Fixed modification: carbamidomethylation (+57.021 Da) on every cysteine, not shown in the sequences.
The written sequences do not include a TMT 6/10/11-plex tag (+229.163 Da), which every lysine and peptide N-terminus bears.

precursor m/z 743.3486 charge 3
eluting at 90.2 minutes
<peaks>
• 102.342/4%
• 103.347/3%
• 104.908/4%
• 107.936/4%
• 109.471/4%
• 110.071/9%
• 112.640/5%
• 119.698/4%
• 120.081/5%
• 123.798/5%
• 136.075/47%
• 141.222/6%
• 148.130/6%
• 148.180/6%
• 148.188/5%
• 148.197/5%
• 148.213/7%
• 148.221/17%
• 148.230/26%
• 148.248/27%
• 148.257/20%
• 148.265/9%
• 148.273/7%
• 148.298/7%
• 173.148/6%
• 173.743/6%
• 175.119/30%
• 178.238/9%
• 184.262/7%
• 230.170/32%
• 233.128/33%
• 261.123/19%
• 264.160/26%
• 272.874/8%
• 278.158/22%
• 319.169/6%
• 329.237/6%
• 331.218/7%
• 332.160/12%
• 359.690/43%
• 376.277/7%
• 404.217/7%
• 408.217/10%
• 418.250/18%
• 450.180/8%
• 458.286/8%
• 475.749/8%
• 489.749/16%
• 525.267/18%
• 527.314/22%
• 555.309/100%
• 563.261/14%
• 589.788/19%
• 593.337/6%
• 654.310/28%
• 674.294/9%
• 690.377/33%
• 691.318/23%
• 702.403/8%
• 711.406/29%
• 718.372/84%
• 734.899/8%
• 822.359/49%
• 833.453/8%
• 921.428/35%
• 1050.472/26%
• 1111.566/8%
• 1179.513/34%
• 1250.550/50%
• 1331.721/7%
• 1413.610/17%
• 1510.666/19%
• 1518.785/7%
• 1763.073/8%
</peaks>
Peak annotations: y1 +R = 175.119, y3 +CD = 450.180, y4 +L = 563.261, y5 +Q = 691.318, y6 +M = 822.359, y7 +V = 921.428, y8 +E = 1050.472, y9 +E = 1179.513, y10 +A = 1250.550, y11 +Y = 1413.610, y12 +P = 1510.666, b1 +T = 331.218, b2 +S = 418.250, b3 +H = 555.309, b3²⁺ = 278.158, b4 +Y = 718.372, b4²⁺ = 359.690, b5²⁺ +P = 408.217, b6²⁺ +Y = 489.749, b7²⁺ +A = 525.267, b8²⁺ +E = 589.788, b9²⁺ +E = 654.310, y5-NH3 = 674.294, a3 = 527.314, a4 = 690.377, int. YP-CO = 233.128, int. YP = 261.123, int. PYA = 332.160, imm. H = 110.071, imm. Y = 136.075, whole tag = 230.170
Candidate peptides:
- TSHYPYAEEVMQLCDR | firm
Molecular formula: C93[13C]4H147N24[15N]O31S2; Theoretical neutral mass: 2227.0241 Da; Bonds covered: 14 of 15; Protein match: Beta-glucuronidase (GUSB, O97524); Position in protein: 382-397; Taxon: Felis catus; Residues whose order the peaks leave open: C14-D15

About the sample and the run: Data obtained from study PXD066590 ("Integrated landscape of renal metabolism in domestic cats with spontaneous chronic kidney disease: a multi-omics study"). The sample was prepared from Felis catus. Digest: trypsin. Instrument = Orbitrap Fusion Lumos.